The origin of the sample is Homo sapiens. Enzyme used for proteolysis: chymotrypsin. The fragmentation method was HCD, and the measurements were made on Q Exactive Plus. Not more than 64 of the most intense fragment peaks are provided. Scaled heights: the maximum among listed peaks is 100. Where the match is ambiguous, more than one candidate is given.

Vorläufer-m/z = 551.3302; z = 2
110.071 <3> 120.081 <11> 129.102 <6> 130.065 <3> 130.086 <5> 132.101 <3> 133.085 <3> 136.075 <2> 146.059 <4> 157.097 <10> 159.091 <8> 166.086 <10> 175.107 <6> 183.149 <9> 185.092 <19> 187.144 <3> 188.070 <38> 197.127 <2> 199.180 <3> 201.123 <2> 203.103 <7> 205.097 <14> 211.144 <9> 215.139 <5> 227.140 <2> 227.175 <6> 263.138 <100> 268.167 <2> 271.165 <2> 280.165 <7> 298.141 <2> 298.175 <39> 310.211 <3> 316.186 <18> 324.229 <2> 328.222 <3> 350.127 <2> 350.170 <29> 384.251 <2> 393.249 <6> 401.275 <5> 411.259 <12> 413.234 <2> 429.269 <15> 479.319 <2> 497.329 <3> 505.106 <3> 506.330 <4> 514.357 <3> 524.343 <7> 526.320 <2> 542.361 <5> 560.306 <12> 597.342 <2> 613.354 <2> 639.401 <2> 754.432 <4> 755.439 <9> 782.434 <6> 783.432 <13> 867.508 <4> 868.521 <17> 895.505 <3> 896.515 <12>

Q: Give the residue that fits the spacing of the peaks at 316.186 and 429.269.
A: Here the gap is 113.083, a match for leucine or isoleucine (L/I) with its residue mass of 113.084.

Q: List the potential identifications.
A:
* TTLLLPISPF: 99%

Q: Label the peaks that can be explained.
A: 166.086 is y1, 263.138 is y2, 350.170 is y3, 560.306 is y5, 203.103 is b2, 316.186 is b3, 429.269 is b4, 639.401 is b6, 185.092 is b2-H2O, 298.175 is b3-H2O, 411.259 is b4-H2O, 524.343 is b5-H2O, 175.107 is a2, 401.275 is a4, 183.149 is internal LP-CO, 187.144 is internal TL-CO, 197.127 is internal TL-H2O, 199.180 is internal LL-CO, 201.123 is internal IS, 211.144 is internal LP, 215.139 is internal TL, 227.175 is internal LL, 310.211 is internal TLL-H2O, 324.229 is internal LLP, 328.222 is internal TLL, 120.081 is F immonium

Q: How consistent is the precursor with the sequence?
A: Using the theoretical m/z of 551.3314, one obtains an error of -2.1 ppm.

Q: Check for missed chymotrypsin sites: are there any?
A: 2 (after L3 and L4).

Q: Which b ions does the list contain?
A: b2, b3, b4 and b6.

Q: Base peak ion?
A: At m/z 263.138: y2, corresponding to the last 2 residues (PF), charge 1+.